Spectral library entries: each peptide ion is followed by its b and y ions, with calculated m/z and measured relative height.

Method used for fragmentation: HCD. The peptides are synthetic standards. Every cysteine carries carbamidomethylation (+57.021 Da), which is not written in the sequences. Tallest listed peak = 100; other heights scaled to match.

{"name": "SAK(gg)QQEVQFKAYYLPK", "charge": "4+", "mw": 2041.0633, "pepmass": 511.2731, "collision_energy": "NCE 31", "mz": [147.113, 159.076, 244.166, 265.140, 329.169, 357.250, 393.691, 401.214, 505.273, 515.292, 520.313, 529.273, 579.321, 628.672, 628.856, 657.331, 683.376, 693.377, 754.413, 757.406, 821.435, 843.418, 882.508, 1029.577, 1157.635], "intensity": [21.0, 32.0, 100.0, 8.0, 5.0, 11.0, 9.0, 19.0, 5.0, 18.0, 7.0, 11.0, 21.0, 12.0, 45.0, 10.0, 6.0, 53.0, 35.0, 13.0, 13.0, 6.0, 13.0, 12.0, 6.0], "ann": ["y_1", "b_2", "y_2", "b_4++", "b_5++", "y_3", "b_6++", "b_3", "y_12+++", "y_8++", "y_4", "b_4", "y_9++", "y_14+++", "y_10++", "b_5", "y_5", "y_11++", "y_6", "y_12++", "y_13++", "b_13++", "y_7", "y_8", "y_9"]}

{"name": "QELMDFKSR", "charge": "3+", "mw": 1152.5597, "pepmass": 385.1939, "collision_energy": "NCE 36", "mz": [175.119, 195.627, 258.108, 262.151, 269.161, 326.674, 371.193, 390.246, 392.195, 537.314, 652.341, 783.382], "intensity": [56.0, 4.0, 5.0, 99.0, 35.0, 9.0, 2.0, 100.0, 12.0, 71.0, 70.0, 29.0], "ann": ["y_1", "y_3++", "b_2", "y_2", "y_4++", "y_5++", "b_3", "y_3", "y_6++", "y_4", "y_5", "y_6"]}

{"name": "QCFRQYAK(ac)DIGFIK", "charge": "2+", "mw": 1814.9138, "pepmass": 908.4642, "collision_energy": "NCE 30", "mz": [147.113, 260.197, 289.096, 407.265, 464.287, 562.769, 577.371, 620.282, 676.824, 692.398, 705.335, 778.869, 862.503, 883.388, 933.540, 954.425, 1124.531, 1239.557, 1352.642, 1409.663, 1556.731, 1669.816], "intensity": [41.0, 40.0, 4.0, 16.0, 42.0, 17.0, 59.0, 70.0, 5.0, 5.0, 33.0, 12.0, 4.0, 5.0, 5.0, 19.0, 25.0, 100.0, 18.0, 19.0, 26.0, 10.0], "ann": ["y_1", "y_2", "b_2", "y_3", "y_4", "b_8++", "y_5", "b_9++", "b_10++", "y_6", "b_11++", "b_12++", "y_7", "b_6", "y_8", "b_7", "b_8", "b_9", "b_10", "b_11", "b_12", "b_13"]}

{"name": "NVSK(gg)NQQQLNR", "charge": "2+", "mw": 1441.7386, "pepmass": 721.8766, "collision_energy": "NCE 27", "mz": [214.119, 289.162, 301.151, 402.246, 530.305, 571.805, 615.321, 658.363, 664.855, 786.422, 900.465, 913.449, 1142.603, 1229.635], "intensity": [31.0, 37.0, 17.0, 21.0, 25.0, 23.0, 94.0, 33.0, 52.0, 31.0, 100.0, 18.0, 33.0, 61.0], "ann": ["b_2", "y_2", "b_3", "y_3", "y_4", "y_8++", "y_9++", "y_5", "y_10++", "y_6", "y_7", "b_7", "y_8", "y_9"]}

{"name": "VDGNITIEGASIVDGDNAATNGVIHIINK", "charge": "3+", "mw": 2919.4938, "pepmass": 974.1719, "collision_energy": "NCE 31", "mz": [147.113, 215.103, 261.156, 272.124, 374.240, 386.167, 487.324, 499.251, 600.299, 624.383, 737.467, 768.910, 826.424, 875.958, 893.557, 976.016, 1007.600, 1040.045, 1104.566, 1108.647, 1161.108, 1179.684, 1211.632, 1250.722, 1364.765, 1536.813, 1651.840, 1750.908], "intensity": [25.0, 62.5, 75.0, 25.0, 87.5, 100.0, 37.5, 75.0, 25.0, 100.0, 50.0, 12.5, 12.5, 25.0, 37.5, 25.0, 37.5, 37.5, 25.0, 75.0, 25.0, 50.0, 37.5, 25.0, 37.5, 50.0, 50.0, 37.5], "ann": ["y_1", "b_2", "y_2", "b_3", "y_3", "b_4", "y_4", "b_5", "b_6", "y_5", "y_6", "y_15++", "y_16++", "y_17++", "y_8", "y_19++", "y_9", "y_21++", "y_22++", "y_10", "y_23++", "y_11", "y_24++", "y_12", "y_13", "y_15", "y_16", "y_17"]}

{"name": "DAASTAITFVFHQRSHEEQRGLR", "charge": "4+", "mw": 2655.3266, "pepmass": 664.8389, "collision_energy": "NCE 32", "mz": [175.119, 187.071, 258.108, 315.196, 345.140, 345.224, 379.717, 444.238, 446.188, 465.911, 511.598, 512.768, 517.225, 556.284, 560.621, 593.643, 634.334, 642.666, 676.349, 698.364, 714.043, 737.723, 766.893, 771.405, 800.416, 824.095, 840.427, 889.961, 963.496, 1014.020, 1070.562], "intensity": [9.0, 100.0, 38.0, 14.0, 8.0, 3.0, 6.0, 2.0, 1.0, 1.0, 2.0, 1.0, 3.0, 2.0, 5.0, 6.0, 2.0, 19.0, 60.0, 2.0, 55.0, 54.0, 3.0, 44.0, 61.0, 33.0, 4.0, 3.0, 4.0, 8.0, 3.0], "ann": ["y_1", "b_2", "b_3", "y_5++", "b_4", "y_3", "y_6++", "y_7++", "b_5", "y_11+++", "y_12+++", "y_8++", "b_6", "y_9++", "y_13+++", "y_14+++", "y_10++", "y_15+++", "y_16+++", "y_11++", "y_17+++", "y_18+++", "y_12++", "y_19+++", "y_20+++", "y_21+++", "y_13++", "y_14++", "y_15++", "y_16++", "y_17++"]}

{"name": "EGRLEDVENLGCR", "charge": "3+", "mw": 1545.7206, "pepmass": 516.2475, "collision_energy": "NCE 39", "mz": [175.119, 335.150, 343.172, 392.171, 456.257, 505.255, 585.299, 619.298, 700.326, 748.341, 799.394, 928.437, 1042.480], "intensity": [20.0, 9.0, 6.0, 61.0, 3.0, 24.0, 8.0, 37.0, 100.0, 13.0, 15.0, 11.0, 9.0], "ann": ["y_1", "y_2", "b_3", "y_3", "b_4", "y_4", "b_5", "y_5", "b_6", "y_6", "b_7", "b_8", "b_9"]}

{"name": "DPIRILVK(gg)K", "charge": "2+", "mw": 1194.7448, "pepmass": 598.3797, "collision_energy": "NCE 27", "mz": [147.113, 389.251, 488.319, 525.327, 540.866, 708.440, 807.509, 1049.647], "intensity": [3.0, 7.0, 2.0, 2.0, 100.0, 3.0, 9.0, 5.0], "ann": ["y_1", "y_2", "y_3", "b_8++", "y_8++", "b_6", "b_7", "b_8"]}

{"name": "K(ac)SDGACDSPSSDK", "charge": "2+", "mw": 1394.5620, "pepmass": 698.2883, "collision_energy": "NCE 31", "mz": [147.113, 258.145, 262.140, 349.172, 373.172, 430.193, 436.204, 448.177, 501.230, 533.257, 620.289, 661.261, 735.316, 776.288, 863.320, 895.346, 966.383, 1023.405, 1047.405, 1138.432, 1225.464, 1249.464], "intensity": [9.0, 54.0, 12.0, 17.0, 32.0, 11.0, 11.0, 2.0, 14.0, 83.0, 62.0, 4.0, 31.0, 7.0, 7.0, 67.0, 23.0, 65.0, 2.0, 100.0, 70.0, 1.0], "ann": ["y_1", "b_2", "y_2", "y_3", "b_3", "b_4", "y_4", "y_8++", "b_5", "y_5", "y_6", "b_6", "y_7", "b_7", "b_8", "y_8", "y_9", "y_10", "b_10", "y_11", "y_12", "b_12"]}

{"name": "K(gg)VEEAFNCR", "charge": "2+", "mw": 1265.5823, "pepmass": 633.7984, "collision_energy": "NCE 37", "mz": [175.119, 335.150, 342.214, 449.193, 471.256, 596.261, 667.298, 796.341, 925.383, 1024.452], "intensity": [7.0, 4.0, 4.0, 9.0, 3.0, 14.0, 32.0, 31.0, 100.0, 35.0], "ann": ["y_1", "y_2", "b_2", "y_3", "b_3", "y_4", "y_5", "y_6", "y_7", "y_8"]}

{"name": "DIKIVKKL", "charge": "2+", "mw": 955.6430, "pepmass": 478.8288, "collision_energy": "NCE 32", "mz": [132.102, 229.118, 260.197, 357.213, 364.773, 388.292, 413.281, 421.315, 470.297, 487.360, 569.366, 600.444, 697.461, 728.539, 825.556], "intensity": [13.5, 15.4, 76.9, 19.2, 100.0, 44.2, 46.1, 67.3, 61.5, 53.9, 25.0, 75.0, 5.8, 73.1, 3.8], "ann": ["y_1", "b_2", "y_2", "b_3", "y_6++", "y_3", "b_7++", "y_7++", "b_4", "y_4", "b_5", "y_5", "b_6", "y_6", "b_7"]}

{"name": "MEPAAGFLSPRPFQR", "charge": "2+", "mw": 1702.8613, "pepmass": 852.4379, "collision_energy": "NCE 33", "mz": [175.119, 261.090, 547.299, 722.396, 786.918, 1529.757], "intensity": [15.4, 7.7, 11.5, 100.0, 3.8, 3.8], "ann": ["y_1", "b_2", "y_4", "y_13++", "y_14++", "b_14"]}